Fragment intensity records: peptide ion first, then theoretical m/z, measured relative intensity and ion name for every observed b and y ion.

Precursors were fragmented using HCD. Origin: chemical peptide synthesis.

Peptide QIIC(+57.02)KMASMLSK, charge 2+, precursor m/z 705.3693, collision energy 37
147.113 ... 83 "y1"
234.145 ... 100 "y2"
242.150 ... 80 "b2"
347.229 ... 39 "y3"
355.234 ... 26 "b3"
565.301 ... 20 "y5"
636.339 ... 37 "y6"
767.379 ... 42 "y7"
774.400 ... 13 "b6"
845.437 ... 11 "b7"
895.474 ... 23 "y8"
1055.505 ... 78 "y9"
1168.589 ... 40 "y10"

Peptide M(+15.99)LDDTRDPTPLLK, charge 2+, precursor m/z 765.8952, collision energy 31
147.113 ... 51 "y1"
260.197 ... 89 "y2"
261.127 ... 15 "b2"
470.334 ... 91 "y4"
520.809 ... 42 "y9^2"
531.232 ... 16 "b9^2"
579.758 ... 15 "b10^2"
636.300 ... 22 "b11^2"
668.434 ... 81 "y6"
863.356 ... 100 "b7"
1040.610 ... 18 "y9"
1061.457 ... 73 "b9"
1271.594 ... 53 "b11"
1384.678 ... 22 "b12"

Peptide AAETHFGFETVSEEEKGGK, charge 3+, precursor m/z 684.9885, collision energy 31
143.081 ... 20 "b2"
147.113 ... 6 "y1"
204.134 ... 4 "y2"
261.156 ... 17 "y3"
272.124 ... 5 "b3"
373.172 ... 2 "b4"
388.693 ... 3 "y7^2"
389.251 ... 15 "y4"
431.198 ... 2 "b8^2"
432.209 ... 28 "y8^2"
481.743 ... 9 "y9^2"
495.719 ... 5 "b9^2"
510.231 ... 10 "b5"
518.293 ... 14 "y5"
532.267 ... 4 "y10^2"
546.243 ... 12 "b10^2"
596.788 ... 1 "y11^2"
639.293 ... 3 "b12^2"
647.336 ... 25 "y6"
657.299 ... 14 "b6"
698.833 ... 5 "y13^2"
714.321 ... 9 "b7"
772.367 ... 5 "y14^2"
776.378 ... 25 "y7"
840.897 ... 9 "y15^2"
861.389 ... 16 "b8"
863.411 ... 100 "y8"
891.421 ... 5 "y16^2"
962.479 ... 18 "y9"
990.432 ... 23 "b9"
1063.527 ... 10 "y10"
1091.479 ... 22 "b10"
1190.548 ... 3 "b11"
1192.569 ... 3 "y11"
1396.659 ... 4 "y13"
1543.728 ... 2 "y14"

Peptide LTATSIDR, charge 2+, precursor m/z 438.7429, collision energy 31
175.119 ... 21 "y1"
215.139 ... 19 "b2"
290.146 ... 3 "y2"
296.158 ... 1 "y5^2"
403.230 ... 6 "y3"
490.262 ... 21 "y4"
591.310 ... 39 "y5"
662.347 ... 100 "y6"
763.394 ... 45 "y7"

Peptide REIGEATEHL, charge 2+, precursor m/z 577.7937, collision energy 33
269.161 ... 36 "y2"
286.151 ... 2 "b2"
379.196 ... 1 "b7^2"
398.203 ... 3 "y3"
399.235 ... 2 "b3"
499.251 ... 2 "y4"
512.246 ... 26 "b9^2"
570.288 ... 2 "y5"
585.299 ... 9 "b5"
656.336 ... 9 "b6"
756.352 ... 2 "y7"
757.384 ... 14 "b7"
886.427 ... 100 "b8"
1023.485 ... 2 "b9"

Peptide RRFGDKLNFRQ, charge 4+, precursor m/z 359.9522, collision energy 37
147.076 ... 7 "y1"
157.108 ... 8 "b2^2"
259.153 ... 5 "b4^2"
291.840 ... 2 "b7^3"
303.178 ... 11 "y2"
316.667 ... 100 "b5^2"
380.714 ... 28 "b6^2"
450.246 ... 27 "y3"
494.278 ... 3 "b8^2"
517.299 ... 2 "b4"
564.289 ... 24 "y4"
632.326 ... 7 "b5"
677.373 ... 4 "y5"

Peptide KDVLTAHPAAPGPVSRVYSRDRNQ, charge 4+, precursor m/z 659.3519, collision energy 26
147.076 ... 15 "y1"
244.129 ... 8 "b2"
502.780 ... 15 "b10^2"
511.934 ... 8 "y13^3"
544.285 ... 15 "y14^3"
623.994 ... 100 "y17^3"
669.680 ... 23 "y18^3"
693.359 ... 8 "y19^3"
727.042 ... 15 "y20^3"
764.737 ... 15 "y21^3"
765.425 ... 38 "b7"
767.398 ... 23 "y13^2"
797.760 ... 15 "y22^3"
815.924 ... 23 "y14^2"
830.110 ... 8 "b23^3"
836.102 ... 38 "y23^3"
935.488 ... 23 "y17^2"

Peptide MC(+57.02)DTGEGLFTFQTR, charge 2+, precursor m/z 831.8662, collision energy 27
175.119 ... 9 "y1"
276.167 ... 15 "y2"
292.078 ... 50 "b2"
404.225 ... 21 "y3"
407.105 ... 33 "b3"
508.153 ... 15 "b4"
551.294 ... 30 "y4"
565.174 ... 7 "b5"
652.341 ... 52 "y5"
694.217 ... 12 "b6"
751.239 ... 5 "b7"
766.346 ... 8 "y13^2"
799.410 ... 88 "y6"
864.323 ... 9 "b8"
912.494 ... 21 "y7"
969.515 ... 100 "y8"
1011.391 ... 4 "b9"
1098.558 ... 26 "y9"
1112.439 ... 2 "b10"
1155.579 ... 65 "y10"
1256.627 ... 42 "y11"
1371.654 ... 71 "y12"
1531.685 ... 6 "y13"

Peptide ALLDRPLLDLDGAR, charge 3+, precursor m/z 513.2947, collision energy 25
185.128 ... 20 "b2"
266.148 ... 1 "y5^2"
298.213 ... 1 "b3"
303.178 ... 6 "y3"
418.204 ... 7 "y4"
446.784 ... 1 "b8^2"
531.289 ... 5 "y5"
563.322 ... 4 "y10^2"
620.836 ... 21 "y11^2"
646.315 ... 6 "y6"
677.378 ... 100 "y12^2"
733.920 ... 3 "y13^2"
779.477 ... 2 "b7"
1007.588 ... 2 "b9"

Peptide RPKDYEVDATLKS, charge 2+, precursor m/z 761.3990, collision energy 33
234.145 ... 100 "y2"
254.161 ... 12 "b2"
347.229 ... 21 "y3"
382.256 ... 7 "b3"
444.732 ... 10 "b7^2"
448.277 ... 8 "y4"
497.283 ... 42 "b4"
502.246 ... 26 "b8^2"
519.314 ... 14 "y5"
537.764 ... 25 "b9^2"
588.288 ... 41 "b10^2"
644.830 ... 13 "b11^2"
660.346 ... 6 "b5"
708.878 ... 20 "b12^2"
789.389 ... 26 "b6"
888.457 ... 15 "b7"
1003.484 ... 76 "b8"
1025.515 ... 5 "y9"
1074.521 ... 31 "b9"
1140.542 ... 4 "y10"
1175.569 ... 57 "b10"
1288.653 ... 89 "b11"

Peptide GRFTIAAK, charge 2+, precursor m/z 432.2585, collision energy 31
147.113 ... 64 "y1"
214.130 ... 5 "b2"
218.150 ... 37 "y2"
289.187 ... 14 "y3"
323.687 ... 2 "b6^2"
462.246 ... 20 "b4"
503.319 ... 7 "y5"
575.330 ... 43 "b5"
646.367 ... 100 "b6"
717.404 ... 61 "b7"

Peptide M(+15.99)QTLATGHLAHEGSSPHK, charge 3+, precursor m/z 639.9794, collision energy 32
147.113 ... 12 "y1"
276.101 ... 36 "b2"
284.172 ... 9 "y2"
377.149 ... 16 "b3"
381.224 ... 15 "y3"
439.709 ... 10 "y8^2"
475.228 ... 5 "y9^2"
490.233 ... 4 "b4"
531.770 ... 3 "y10^2"
600.299 ... 17 "y11^2"
612.310 ... 19 "y6"
628.810 ... 20 "y12^2"
679.334 ... 47 "y13^2"
714.853 ... 69 "y14^2"
741.353 ... 17 "y7"
771.395 ... 63 "y15^2"
821.918 ... 100 "y16^2"
878.411 ... 23 "y8"
885.948 ... 4 "y17^2"
949.449 ... 28 "y9"
1062.533 ... 17 "y10"
1256.613 ... 7 "y12"